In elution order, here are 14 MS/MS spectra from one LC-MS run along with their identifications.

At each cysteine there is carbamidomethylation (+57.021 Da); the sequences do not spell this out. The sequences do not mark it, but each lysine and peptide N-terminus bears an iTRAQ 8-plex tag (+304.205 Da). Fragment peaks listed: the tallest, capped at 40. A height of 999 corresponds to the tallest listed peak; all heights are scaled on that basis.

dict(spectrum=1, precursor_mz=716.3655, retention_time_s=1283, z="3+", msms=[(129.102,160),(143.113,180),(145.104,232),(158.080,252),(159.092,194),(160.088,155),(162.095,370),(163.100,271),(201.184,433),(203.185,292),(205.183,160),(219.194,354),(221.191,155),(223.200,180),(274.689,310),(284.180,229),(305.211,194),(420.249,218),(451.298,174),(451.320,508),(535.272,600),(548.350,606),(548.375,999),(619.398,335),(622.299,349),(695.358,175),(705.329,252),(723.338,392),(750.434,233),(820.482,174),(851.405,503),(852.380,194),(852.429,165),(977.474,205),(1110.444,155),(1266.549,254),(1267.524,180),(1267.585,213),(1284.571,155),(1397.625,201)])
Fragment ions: y1 +K 451.32, y2 +P 548.38, y2++ 274.69, y3 +A 619.40, y4 +M 750.43, b2 +DD 535.27, b3 +S 622.30, b4 +T 723.34, b5 +Q 851.41, b10 1284.57, b11 +L 1397.63, b4-H2O 705.33, b10-H2O 1266.55, b10-NH3 1267.52, intact tag 305.21
Best hit: DDSTQGSDSSLMAPK
ID confidence: high
Also possible: none in contention
Mods: only the fixed ones
Monoisotopic mass: 2146.0673 Da
Intensity explained: 48%
Bond coverage: 9 of 14
Neutral mass: 2146.075 Da
Stretches of unproven order: D1-D2, G6-S10

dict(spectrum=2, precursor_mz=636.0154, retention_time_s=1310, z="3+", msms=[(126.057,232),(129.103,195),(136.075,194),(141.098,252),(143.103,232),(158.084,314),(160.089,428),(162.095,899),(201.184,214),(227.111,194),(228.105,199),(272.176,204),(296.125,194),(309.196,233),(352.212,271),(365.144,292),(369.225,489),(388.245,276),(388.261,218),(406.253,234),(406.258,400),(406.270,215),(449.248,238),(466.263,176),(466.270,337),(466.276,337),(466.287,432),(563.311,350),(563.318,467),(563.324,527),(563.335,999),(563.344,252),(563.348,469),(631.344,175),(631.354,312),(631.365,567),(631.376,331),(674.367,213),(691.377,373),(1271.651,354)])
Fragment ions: y2 +PR 272.18, y3 +P 369.23, y4 +P 466.28, y5 +P 563.34, y6 +Q 691.38, b1 +T 406.26, b4 +PGA 631.38, y4-NH3 449.25, y6-NH3 674.37
Best hit: TPGAPESSALQPPPPR
ID confidence: high
Also possible: none in contention
Mods: only the fixed ones
Monoisotopic mass: 1905.0263 Da
Intensity explained: 27%
Bond coverage: 7 of 15
From protein: WASP actin nucleation promoting factor (WAS, A0ABI7W7Q1)
Residues: 446-461
Protein's organism: Felis catus
Neutral mass: 1905.024 Da
Stretches of unproven order: P2-A4, P5-L10, P15-R16

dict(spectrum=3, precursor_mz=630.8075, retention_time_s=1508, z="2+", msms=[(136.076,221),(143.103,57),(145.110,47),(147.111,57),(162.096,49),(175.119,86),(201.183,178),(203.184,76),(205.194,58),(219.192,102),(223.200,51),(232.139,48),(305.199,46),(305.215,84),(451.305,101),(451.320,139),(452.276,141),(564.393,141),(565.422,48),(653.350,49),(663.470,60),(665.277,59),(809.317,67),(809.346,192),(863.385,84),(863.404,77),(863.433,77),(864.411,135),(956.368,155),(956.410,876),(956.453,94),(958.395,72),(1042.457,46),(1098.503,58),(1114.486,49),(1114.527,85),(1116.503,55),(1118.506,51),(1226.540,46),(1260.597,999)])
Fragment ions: y1 +R 175.12, y2 +G 232.14, y6 665.28, y8 +GS 809.35, b1 +F 452.28, b4 +GSG 653.35, p 1260.60
Best hit: FGSGMNMGR
ID confidence: high
Also possible: none in contention
Mods: only the fixed ones
Monoisotopic mass: 1259.6058 Da
Intensity explained: 31%
Bond coverage: 5 of 8
From protein: RRM domain-containing protein (HNRNPM, A0ABI7ZIK1)
Residues: 414-422
Protein's organism: Felis catus
Neutral mass: 1259.600 Da
Stretches of unproven order: G2-S3, M5-M7

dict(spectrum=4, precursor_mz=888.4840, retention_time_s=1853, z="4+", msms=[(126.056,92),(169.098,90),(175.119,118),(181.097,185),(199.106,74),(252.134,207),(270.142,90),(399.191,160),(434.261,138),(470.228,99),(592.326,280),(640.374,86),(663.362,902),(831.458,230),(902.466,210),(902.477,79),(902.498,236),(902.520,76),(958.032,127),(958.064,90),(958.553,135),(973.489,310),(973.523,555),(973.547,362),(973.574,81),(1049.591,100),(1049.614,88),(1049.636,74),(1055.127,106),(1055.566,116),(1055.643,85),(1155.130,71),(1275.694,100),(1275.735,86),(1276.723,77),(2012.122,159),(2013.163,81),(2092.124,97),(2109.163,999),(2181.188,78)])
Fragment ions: y1 +R 175.12, y6 640.37, y10 1049.61, y12 +PE 1275.69, y18++ 958.03, y19 +P 2012.12, y20 +P 2109.16, y22++ +EA 1155.13, b1 +E 434.26, b3 +SA 592.33, b4 +A 663.36, b6 +PA 831.46, b7 +A 902.50, b8 +A 973.52, y20-NH3 2092.12, int AP 169.10, int PT-H2O 181.10, int PT 199.11, int APT-H2O 252.13, int APT 270.14
Best hit: ESAAPAAAPTAEAPPPSVVTRPEPQALPSPAIR
ID confidence: high
Also possible: none in contention
Mods: only the fixed ones
Monoisotopic mass: 3549.9098 Da
Intensity explained: 66%
Bond coverage: 14 of 32
From protein: RNA helicase (DDX17, A0ABI7YED6)
Residues: 36-68
Protein's organism: Felis catus
Neutral mass: 3549.907 Da
Stretches of unproven order: S2-A3, P5-A6, P9-A11, E12-A13, P16-R21, P22-E23, P24-L27, P28-I32

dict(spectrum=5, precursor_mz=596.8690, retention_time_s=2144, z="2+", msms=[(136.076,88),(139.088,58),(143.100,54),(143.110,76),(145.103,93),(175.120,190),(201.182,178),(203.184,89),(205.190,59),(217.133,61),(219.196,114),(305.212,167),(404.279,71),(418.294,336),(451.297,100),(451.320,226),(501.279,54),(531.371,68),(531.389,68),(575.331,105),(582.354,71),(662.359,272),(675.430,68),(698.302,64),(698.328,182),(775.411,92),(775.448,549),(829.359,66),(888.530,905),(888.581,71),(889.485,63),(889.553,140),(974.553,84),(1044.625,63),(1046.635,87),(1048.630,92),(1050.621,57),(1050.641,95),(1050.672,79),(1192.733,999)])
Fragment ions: y1 +R 175.12, y5 575.33, y6 +S 662.36, y7 +L 775.45, b1 +I 418.29, b2 +L 531.39, b4 +SG 675.43, y4-NH3 501.28, p 1192.73, intact tag 305.21
Best hit: ILSGPFVR
ID confidence: very high
Also possible: none in contention
Mods: only the fixed ones
Monoisotopic mass: 1191.7282 Da
Intensity explained: 44%
Bond coverage: 5 of 7
From protein: Trifunctional purine biosynthetic protein adenosine-3 (GART, A0ABI7YY15)
Residues: 898-905
Protein's organism: Felis catus
Neutral mass: 1191.723 Da
Stretches of unproven order: P5-V7

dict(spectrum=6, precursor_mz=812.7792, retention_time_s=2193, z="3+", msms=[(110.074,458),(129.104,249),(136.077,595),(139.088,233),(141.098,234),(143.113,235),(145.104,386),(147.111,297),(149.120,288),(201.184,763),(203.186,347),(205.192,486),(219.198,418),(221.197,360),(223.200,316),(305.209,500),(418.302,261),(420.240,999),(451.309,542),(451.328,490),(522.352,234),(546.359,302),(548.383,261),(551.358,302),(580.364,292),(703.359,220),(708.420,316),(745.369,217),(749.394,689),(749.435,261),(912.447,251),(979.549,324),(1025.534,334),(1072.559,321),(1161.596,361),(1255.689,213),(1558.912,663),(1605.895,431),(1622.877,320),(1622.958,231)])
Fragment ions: y1 +K 451.33, y2 +E 580.36, y3 +Q 708.42, b1 +I 418.30, b2 +Q 546.36, b9 1161.60, y11-H2O 1558.91, b8-H2O 1072.56
Best hit: IQAGEGETAVLNQLQEK
ID confidence: high
Also possible: none in contention
Mods: only the fixed ones
Monoisotopic mass: 2435.3481 Da
Intensity explained: 20%
Bond coverage: 6 of 16
From protein: Early endosome antigen 1 (EEA1, A0ABI7XHW7)
Residues: 552-568
Protein's organism: Felis catus
Neutral mass: 2435.316 Da
Stretches of unproven order: A3-A9, V10-L14

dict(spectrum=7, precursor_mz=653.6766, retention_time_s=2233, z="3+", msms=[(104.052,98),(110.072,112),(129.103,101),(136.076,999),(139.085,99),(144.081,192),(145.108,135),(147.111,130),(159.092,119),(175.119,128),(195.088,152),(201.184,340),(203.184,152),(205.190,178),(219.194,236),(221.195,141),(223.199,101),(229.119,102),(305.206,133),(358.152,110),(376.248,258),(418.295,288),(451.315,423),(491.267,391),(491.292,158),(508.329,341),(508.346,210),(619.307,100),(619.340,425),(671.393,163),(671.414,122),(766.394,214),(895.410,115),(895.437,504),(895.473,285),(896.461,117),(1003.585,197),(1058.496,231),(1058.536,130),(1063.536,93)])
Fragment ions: y1 +K 451.32, y2 +G 508.35, y3 +Y 671.39, b1 +A 376.25, b2 +D 491.27, b3 +Q 619.34, b4 +F 766.39, b5 +E 895.44, b6 +Y 1058.50, imm. M 104.05, imm. Y 136.08
Best hit: ADQFEYVMYGK
ID confidence: very high
Also possible: none in contention
Mods: only the fixed ones
Monoisotopic mass: 1958.0069 Da
Intensity explained: 46%
Bond coverage: 9 of 10
From protein: RNA polymerase II subunit H (POLR2H, A0ABI7YH14)
Residues: 85-95
Protein's organism: Felis catus
Neutral mass: 1958.008 Da
Stretches of unproven order: V7-M8

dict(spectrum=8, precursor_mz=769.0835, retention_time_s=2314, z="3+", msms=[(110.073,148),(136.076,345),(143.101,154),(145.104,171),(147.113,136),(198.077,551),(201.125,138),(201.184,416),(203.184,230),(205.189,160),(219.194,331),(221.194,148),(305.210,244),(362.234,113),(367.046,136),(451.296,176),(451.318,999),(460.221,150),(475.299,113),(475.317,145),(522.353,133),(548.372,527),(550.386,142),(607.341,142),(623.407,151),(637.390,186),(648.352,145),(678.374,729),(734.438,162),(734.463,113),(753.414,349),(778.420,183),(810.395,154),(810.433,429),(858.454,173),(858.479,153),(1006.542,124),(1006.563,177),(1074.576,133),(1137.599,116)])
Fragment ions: y1 +K 451.32, y2 +A 522.35, y3 +T 623.41, b4 607.34, b5 +A 678.37, b9 1137.60, b7-H2O 858.45, int PTFN 460.22
Best hit: STGGAPTFNITVTMTAK
ID confidence: high
Also possible: none in contention
Mods: only the fixed ones
Monoisotopic mass: 2304.2609 Da
Intensity explained: 28%
Bond coverage: 6 of 16
From protein: Profilin (PFN1, A0ABI7ZTY4)
Residues: 133-149
Protein's organism: Felis catus
Neutral mass: 2304.229 Da
Stretches of unproven order: S1-G4, P6-N9, I10-M14

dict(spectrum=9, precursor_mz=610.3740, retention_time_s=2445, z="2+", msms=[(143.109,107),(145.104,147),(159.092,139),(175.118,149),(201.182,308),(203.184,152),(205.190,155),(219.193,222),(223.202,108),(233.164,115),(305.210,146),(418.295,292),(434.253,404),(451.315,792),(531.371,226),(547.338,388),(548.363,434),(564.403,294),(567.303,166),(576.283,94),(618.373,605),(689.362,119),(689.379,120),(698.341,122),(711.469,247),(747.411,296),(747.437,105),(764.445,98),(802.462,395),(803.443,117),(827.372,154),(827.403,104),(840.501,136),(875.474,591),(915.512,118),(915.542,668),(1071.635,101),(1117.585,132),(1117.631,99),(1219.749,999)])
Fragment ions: y1 +R 175.12, y4 +WSQ 576.28, y5 +L 689.38, y6 +L 802.46, b1 +L 418.30, b2 +L 531.37, p 1219.75, imm. W 159.09, intact tag 305.21
Best hit: LLLWSQR
ID confidence: high
Also possible: none in contention
Mods: only the fixed ones
Monoisotopic mass: 1218.7391 Da
Intensity explained: 25%
Bond coverage: 4 of 6
From protein: Plectin (PYGM, A0ABI7VTX6)
Residues: 553-559
Protein's organism: Felis catus
Neutral mass: 1218.733 Da
Stretches of unproven order: W4-Q6

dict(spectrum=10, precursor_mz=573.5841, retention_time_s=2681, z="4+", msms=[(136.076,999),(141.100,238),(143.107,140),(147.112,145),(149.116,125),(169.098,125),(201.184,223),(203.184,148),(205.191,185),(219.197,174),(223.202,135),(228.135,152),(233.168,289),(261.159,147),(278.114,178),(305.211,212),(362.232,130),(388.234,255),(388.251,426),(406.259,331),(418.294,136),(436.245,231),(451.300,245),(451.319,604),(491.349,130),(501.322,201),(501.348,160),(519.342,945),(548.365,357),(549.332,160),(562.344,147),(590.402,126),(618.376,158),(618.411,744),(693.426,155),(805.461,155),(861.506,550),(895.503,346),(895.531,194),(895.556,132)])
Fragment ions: y1 +K 451.32, y2 +P 548.37, b1 +M 436.25, b2 +I 549.33, b5 +AGQ 805.46, intact tag 305.21
Best hit: MIAGQVLDINLAAEPK
ID confidence: high
Also possible: none in contention
Mods: only the fixed ones
Monoisotopic mass: 2290.3180 Da
Intensity explained: 16%
Bond coverage: 5 of 15
From protein: RRM domain-containing protein (HNRNPC, A0ABI7XH28)
Residues: 74-89
Protein's organism: Felis catus
Neutral mass: 2290.307 Da
Stretches of unproven order: A3-Q5, V6-E14

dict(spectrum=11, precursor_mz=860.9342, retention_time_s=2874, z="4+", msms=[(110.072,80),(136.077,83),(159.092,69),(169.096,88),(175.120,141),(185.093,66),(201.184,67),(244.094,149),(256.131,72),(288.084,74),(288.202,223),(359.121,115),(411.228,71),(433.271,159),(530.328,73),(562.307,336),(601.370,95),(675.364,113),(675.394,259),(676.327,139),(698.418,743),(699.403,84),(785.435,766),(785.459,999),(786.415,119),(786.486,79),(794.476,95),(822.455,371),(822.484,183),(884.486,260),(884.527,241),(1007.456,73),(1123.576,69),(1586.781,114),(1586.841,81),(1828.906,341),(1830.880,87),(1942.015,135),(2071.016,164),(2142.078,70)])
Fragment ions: y1 +R 175.12, y2 +L 288.20, y4 +LE 530.33, y5 +A 601.37, y6 +P 698.42, y7 +S 785.46, y8 +V 884.53, b1 +Q 433.27, b2 +E 562.31, b3 +L 675.39, b4 +F 822.46, b12 1586.78, b14 +LE 1828.91, b15 +L 1942.02, b16 +E 2071.02, b17 +A 2142.08, int PA 169.10, int SP 185.09, int DQ 244.09, int SPA 256.13, int GDD 288.08, int DDQ 359.12, imm. H 110.07
Best hit: QELFPFGPGHGDLELEAGDDQVSPALELR
ID confidence: very high
Also possible: none in contention
Mods: only the fixed ones
Monoisotopic mass: 3439.7203 Da
Intensity explained: 68%
Bond coverage: 16 of 28
From protein: Nidogen 1 (NID1, A0ABI7YTU5)
Residues: 32-60
Protein's organism: Felis catus
Neutral mass: 3439.708 Da
Stretches of unproven order: P5-D12, L13-E14, G18-Q21, L26-E27

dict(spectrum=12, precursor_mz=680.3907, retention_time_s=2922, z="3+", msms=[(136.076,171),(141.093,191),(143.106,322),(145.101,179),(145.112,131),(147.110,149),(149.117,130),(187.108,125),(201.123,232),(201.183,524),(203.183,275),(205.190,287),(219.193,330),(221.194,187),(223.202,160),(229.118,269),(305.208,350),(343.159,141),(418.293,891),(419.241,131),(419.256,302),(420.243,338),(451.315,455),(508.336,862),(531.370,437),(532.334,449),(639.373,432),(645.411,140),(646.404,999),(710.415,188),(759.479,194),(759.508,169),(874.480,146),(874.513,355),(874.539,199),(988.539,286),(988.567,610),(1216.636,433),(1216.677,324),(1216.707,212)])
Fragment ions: y1 +K 451.32, y2 +G 508.34, y3 +M 639.37, y4 +A 710.42, b1 +I 418.29, b2 +L 531.37, b3 +D 646.40, b4 +I 759.48, b5 +D 874.51, b6 +N 988.57, b8 +ID 1216.68, int LD-CO 201.12, int LD 229.12, int IDN 343.16, intact tag 305.21
Best hit: ILDIDNIDLAMGK
ID confidence: very high
Also possible: none in contention
Mods: only the fixed ones
Monoisotopic mass: 2038.1594 Da
Intensity explained: 53%
Bond coverage: 11 of 12
From protein: Mitochondrial import inner membrane translocase subunit TIM44 (TIMM44, A0ABI8AM27)
Residues: 406-418
Protein's organism: Felis catus
Neutral mass: 2038.150 Da
Stretches of unproven order: I7-D8

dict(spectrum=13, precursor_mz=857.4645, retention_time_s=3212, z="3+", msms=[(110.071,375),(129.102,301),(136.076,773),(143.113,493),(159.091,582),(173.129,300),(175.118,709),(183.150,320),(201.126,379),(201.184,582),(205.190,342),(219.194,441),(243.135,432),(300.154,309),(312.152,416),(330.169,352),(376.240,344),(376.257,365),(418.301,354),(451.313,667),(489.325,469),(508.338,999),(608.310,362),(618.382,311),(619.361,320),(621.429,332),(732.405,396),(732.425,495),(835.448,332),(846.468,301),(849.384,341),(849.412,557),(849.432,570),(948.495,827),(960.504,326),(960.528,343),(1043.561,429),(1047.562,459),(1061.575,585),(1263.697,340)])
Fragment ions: y1 +R 175.12, y7 835.45, y11 1263.70, b6 849.43, b7 +V 948.50, b8 +V 1047.56, imm. H 110.07
Best hit: DASVGDVVFLVDTIINPQHAR
ID confidence: high
Also possible: none in contention
Mods: only the fixed ones
Monoisotopic mass: 2569.3807 Da
Intensity explained: 20%
Bond coverage: 6 of 20
From protein: Collagen alpha-4(VI) chain-like (COL6A3, A0ABI7ZRI3)
Residues: 29-49
Protein's organism: Felis catus
Neutral mass: 2569.372 Da
Stretches of unproven order: D1-D6, F9-L10, V11-I14, I15-A20

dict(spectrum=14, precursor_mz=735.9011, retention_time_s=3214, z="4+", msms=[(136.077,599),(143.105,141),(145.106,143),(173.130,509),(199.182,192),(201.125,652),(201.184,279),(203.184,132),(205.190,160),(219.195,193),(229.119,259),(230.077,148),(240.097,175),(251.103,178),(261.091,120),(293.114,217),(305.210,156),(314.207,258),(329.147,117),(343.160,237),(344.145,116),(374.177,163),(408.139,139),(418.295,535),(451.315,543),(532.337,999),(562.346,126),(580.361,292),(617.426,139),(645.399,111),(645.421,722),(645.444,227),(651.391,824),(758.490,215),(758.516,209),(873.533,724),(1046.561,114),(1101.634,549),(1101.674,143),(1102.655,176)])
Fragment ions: y1 +K 451.32, y2 +E 580.36, y3 +A 651.39, b1 +L 418.30, b2 +N 532.34, b3 +L 645.42, b4 +L 758.52, b5 +D 873.53, b7 +LD 1101.63, y2-H2O 562.35, a3 617.43, int LD 229.12, int DN 230.08, int YE 293.11, int AEQ 329.15, int LDN 343.16, int DLD 344.15, int DYE 408.14, imm. Y 136.08, intact tag 305.21
Best hit: LNLLDLDYELAEQLDNIAEK
ID confidence: high
Also possible: none in contention
Mods: only the fixed ones
Monoisotopic mass: 2939.5953 Da
Intensity explained: 64%
Bond coverage: 9 of 19
From protein: Collagen type VI alpha 3 chain (COL6A3, A0ABI7X184)
Residues: 1802-1821
Protein's organism: Felis catus
Neutral mass: 2939.575 Da
Stretches of unproven order: L6-D7, Y8-I17

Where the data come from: The sample was obtained from Felis catus. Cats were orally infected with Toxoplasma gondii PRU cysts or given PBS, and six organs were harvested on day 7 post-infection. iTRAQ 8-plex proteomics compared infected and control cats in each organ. Sample conditions: time: 7 days post-infection. The protein sample was treated with trypsin for digestion. Recorded on TripleTOF 5600.